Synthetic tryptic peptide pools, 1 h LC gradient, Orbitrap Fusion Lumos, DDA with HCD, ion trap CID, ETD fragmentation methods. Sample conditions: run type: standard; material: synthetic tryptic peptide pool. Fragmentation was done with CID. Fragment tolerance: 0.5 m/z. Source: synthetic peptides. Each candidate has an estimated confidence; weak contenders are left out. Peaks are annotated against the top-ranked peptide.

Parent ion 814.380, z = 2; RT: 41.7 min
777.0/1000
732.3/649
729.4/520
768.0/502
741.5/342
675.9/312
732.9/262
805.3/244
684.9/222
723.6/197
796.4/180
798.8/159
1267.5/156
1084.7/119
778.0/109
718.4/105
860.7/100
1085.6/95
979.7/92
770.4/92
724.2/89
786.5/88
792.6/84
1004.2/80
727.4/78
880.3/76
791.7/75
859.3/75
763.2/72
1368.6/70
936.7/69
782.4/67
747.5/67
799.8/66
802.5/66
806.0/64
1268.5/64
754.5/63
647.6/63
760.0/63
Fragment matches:
| m/z | ion |
|---|---|
| 763.2 | y8 |
| 675.9 | y13^2 |
| 1267.5 | b11 |
| 1368.6 | b12 |
| 684.9 | b12^2 |
| 741.5 | b13^2 |
| 777.0 | b14^2 |
| 805.3 | precursor-18^2 |
| 1268.5 | b11+i |
Proposed peptide: NYAFTMHYPAATLAG (75%)